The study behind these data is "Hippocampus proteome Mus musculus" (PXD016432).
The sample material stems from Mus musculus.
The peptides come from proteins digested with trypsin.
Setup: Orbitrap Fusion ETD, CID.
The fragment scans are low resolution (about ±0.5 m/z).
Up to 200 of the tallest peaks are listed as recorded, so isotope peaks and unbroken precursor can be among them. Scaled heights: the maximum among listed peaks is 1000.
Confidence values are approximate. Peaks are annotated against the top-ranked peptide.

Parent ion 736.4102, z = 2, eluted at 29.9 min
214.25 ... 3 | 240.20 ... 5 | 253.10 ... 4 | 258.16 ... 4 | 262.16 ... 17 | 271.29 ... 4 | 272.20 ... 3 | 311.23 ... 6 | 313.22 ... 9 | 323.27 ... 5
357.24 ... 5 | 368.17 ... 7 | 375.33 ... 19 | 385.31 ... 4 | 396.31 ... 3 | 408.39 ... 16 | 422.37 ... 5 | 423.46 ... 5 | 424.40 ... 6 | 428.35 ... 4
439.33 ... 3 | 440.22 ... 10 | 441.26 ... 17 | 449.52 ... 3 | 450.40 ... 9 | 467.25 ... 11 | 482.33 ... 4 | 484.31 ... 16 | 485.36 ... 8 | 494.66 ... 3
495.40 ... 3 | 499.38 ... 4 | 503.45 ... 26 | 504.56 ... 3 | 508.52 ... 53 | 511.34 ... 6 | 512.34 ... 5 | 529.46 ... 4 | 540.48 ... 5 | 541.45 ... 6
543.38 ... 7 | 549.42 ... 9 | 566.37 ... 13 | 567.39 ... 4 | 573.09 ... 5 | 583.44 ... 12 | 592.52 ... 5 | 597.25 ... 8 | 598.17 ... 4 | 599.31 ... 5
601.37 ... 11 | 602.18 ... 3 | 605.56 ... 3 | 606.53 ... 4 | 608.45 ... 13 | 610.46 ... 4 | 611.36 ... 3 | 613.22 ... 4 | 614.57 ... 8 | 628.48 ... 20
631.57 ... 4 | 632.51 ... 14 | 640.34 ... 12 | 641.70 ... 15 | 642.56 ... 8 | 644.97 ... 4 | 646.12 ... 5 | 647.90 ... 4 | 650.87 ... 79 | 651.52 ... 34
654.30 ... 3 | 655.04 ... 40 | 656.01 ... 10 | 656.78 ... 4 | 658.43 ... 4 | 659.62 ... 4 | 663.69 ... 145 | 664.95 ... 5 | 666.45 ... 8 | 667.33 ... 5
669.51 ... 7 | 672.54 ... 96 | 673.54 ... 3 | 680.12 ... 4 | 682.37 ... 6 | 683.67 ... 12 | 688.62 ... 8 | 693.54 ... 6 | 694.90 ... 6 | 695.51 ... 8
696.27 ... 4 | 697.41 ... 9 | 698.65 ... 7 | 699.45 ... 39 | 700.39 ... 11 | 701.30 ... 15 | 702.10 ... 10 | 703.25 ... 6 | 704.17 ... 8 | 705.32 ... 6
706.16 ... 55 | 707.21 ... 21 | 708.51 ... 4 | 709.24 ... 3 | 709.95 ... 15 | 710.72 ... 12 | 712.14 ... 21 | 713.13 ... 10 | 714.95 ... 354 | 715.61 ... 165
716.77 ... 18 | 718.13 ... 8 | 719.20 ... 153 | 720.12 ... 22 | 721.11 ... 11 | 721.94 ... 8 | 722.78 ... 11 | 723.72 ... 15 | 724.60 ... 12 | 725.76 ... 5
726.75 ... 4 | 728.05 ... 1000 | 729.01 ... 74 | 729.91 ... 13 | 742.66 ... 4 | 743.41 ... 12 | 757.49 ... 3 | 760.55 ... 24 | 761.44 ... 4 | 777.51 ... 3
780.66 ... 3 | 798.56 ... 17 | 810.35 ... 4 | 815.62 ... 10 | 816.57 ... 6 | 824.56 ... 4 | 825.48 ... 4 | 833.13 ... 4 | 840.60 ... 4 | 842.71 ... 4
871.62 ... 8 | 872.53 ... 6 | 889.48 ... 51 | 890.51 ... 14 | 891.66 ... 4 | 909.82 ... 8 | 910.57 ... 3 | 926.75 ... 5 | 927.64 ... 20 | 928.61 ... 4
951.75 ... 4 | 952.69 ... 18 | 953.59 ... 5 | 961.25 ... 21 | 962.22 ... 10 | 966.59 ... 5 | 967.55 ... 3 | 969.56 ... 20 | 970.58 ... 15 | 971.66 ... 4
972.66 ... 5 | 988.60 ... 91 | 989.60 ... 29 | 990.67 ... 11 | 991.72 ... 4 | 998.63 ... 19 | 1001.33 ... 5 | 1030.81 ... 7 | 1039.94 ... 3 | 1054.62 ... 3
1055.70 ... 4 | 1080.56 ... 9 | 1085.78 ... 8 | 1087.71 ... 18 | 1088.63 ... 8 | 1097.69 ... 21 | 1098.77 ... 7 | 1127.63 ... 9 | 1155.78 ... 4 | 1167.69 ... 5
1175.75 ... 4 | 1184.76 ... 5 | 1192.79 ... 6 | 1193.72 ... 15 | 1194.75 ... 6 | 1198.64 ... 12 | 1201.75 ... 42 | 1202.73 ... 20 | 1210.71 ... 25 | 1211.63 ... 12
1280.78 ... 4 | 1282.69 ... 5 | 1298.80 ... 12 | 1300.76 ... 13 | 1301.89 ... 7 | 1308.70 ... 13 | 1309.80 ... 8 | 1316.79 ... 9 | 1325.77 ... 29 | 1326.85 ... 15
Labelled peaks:
* 503.45 = y4
* 504.56 = y4 13C
* 650.87 = y11^2+
* 663.69 = b11^2+
* 760.55 = y6
* 761.44 = y6 13C
* 889.48 = y7
* 890.51 = y7 13C
* 988.60 = y8
* 989.60 = y8 13C
* 1097.69 = b9
* 1098.77 = b9 13C
* 1201.75 = y10
* 1202.73 = y10 13C
* 1210.71 = b10
* 1211.63 = b10 13C
* 1325.77 = b11
* 1326.85 = b11 13C
Candidate peptides:
#1 (carb)-KVNVVEQEKIDK (strong, 85%)
Molecular formula: C63H110N18O22
Calculated monoisotopic mass: 1470.8042 Da
Share of listed intensity explained: 16%
Bond coverage: 9 of 11
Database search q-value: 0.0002
Residues the ladder does not order: N3-V4, Q7-E8